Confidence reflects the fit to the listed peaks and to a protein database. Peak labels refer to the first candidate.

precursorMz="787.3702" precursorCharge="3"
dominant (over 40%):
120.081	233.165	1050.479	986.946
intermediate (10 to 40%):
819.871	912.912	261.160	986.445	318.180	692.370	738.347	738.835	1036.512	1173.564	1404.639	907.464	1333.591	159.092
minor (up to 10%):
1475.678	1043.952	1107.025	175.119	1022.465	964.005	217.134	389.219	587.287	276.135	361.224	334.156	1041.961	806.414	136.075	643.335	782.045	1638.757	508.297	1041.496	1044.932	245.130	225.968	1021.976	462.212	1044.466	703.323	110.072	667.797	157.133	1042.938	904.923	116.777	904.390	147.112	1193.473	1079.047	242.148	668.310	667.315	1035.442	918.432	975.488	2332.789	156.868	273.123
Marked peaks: 175.119 y1 +R, 692.370 y6, 806.414 y7 +N, 907.464 y8 +T, 1036.512 y9 +E, 1173.564 y10 +H, 587.287 y10++, 1333.591 y11 +C[Carbamidomethyl], 1404.639 y12 +A, 1475.678 y13 +A, 738.347 y13++, 1638.757 y14 +Y, 819.871 y14++, 912.912 y15++ +W, 986.445 y16++ +F, 1021.976 y17++ +A, 1050.479 y18++ +G, 1107.025 y19++ +L, 261.160 b2 +FL, 318.180 b3 +G, 389.219 b4 +A, 904.390 y15-NH3++, 1041.961 y18-NH3++, 233.165 a2, 361.224 a4, 242.148 internal LGA, 276.135 internal GAF, 334.156 internal FW, 462.212 internal GAFW, 110.072 Imm-H, 120.081 Imm-F, 136.075 Imm-Y, 159.092 Imm-W, 986.946 y16++ isotope
Best candidate: FLGAFWYAAC[Carbamidomethyl]HETNPTGVYR (high)
Formula: C110H150N28O29S; Monoisotopic mass: 2359.0844 Da; Matched intensity: 79%; Bonds covered: 15 of 19; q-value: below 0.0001; Stretches of unproven order: P15-Y19

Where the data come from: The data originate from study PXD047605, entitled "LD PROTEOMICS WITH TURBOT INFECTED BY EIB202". Species of origin: Scophthalmus maximus. Conditions of this sample: material: liver lipid droplets; time: 48 hours post-injection; treatment: PBS injection (control). Digestion enzyme: trypsin. MS2 spectra: HCD, acquired on Q Exactive HF.